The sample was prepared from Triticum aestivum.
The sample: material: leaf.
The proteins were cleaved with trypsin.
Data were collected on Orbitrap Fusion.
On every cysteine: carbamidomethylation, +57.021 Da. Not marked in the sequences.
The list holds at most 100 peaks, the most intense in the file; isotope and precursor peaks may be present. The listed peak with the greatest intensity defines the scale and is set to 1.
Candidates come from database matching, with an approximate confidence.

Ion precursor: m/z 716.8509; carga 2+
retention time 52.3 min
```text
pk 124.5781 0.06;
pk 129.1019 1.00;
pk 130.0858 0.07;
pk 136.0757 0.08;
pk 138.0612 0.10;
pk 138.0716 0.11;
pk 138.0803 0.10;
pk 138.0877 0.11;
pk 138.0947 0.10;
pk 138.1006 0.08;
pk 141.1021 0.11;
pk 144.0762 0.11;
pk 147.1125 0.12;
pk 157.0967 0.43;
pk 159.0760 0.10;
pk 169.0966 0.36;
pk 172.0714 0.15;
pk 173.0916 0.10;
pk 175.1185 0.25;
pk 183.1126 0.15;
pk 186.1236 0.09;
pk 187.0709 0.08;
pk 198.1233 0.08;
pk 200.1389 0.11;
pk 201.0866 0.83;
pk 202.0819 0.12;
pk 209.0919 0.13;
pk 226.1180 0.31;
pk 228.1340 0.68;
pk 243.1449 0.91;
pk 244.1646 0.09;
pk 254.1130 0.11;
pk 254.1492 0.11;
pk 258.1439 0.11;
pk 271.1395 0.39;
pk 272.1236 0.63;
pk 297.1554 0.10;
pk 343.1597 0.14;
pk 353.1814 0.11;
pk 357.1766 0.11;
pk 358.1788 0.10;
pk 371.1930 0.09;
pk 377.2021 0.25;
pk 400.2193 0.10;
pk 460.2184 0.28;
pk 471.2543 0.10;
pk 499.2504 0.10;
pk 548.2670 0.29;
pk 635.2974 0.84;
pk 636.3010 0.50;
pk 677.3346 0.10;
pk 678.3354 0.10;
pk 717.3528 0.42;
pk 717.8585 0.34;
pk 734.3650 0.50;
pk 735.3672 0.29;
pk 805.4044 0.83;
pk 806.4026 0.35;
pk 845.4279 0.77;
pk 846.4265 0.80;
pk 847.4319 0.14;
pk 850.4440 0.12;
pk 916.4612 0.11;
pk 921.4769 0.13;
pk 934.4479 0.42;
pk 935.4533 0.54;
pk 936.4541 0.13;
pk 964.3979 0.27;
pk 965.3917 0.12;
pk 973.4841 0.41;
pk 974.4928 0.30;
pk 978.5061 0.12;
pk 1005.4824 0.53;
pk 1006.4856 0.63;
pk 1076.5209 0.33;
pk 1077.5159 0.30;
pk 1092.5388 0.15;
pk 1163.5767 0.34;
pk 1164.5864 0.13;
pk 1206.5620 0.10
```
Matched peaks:
129.1019 a2
130.0858 y1-NH3
147.1125 y1
157.0967 b2
200.1389 a3
228.1340 b3
254.1130 internal-AEA-H2O
258.1439 y2-H2O
272.1236 internal-AEA
343.1597 internal-AEAA
357.1766 b4
371.1930 internal-VAEA
377.2021 y3
471.2543 a6
499.2504 b6
548.2670 y5
635.2974 y6
636.3010 y6 isotope
734.3650 y7
735.3672 y7 isotope
805.4044 y8
806.4026 y8 isotope
934.4479 y9
1005.4824 y10
1006.4856 y10 isotope
1076.5209 y11
1077.5159 y11 isotope
Peptide call: GVAEAAEAVSGNTEK
Confidence: 99%
PTMs: none; Precursor error: +2.2 ppm; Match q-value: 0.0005; Precursor neutral mass: 1431.687 Da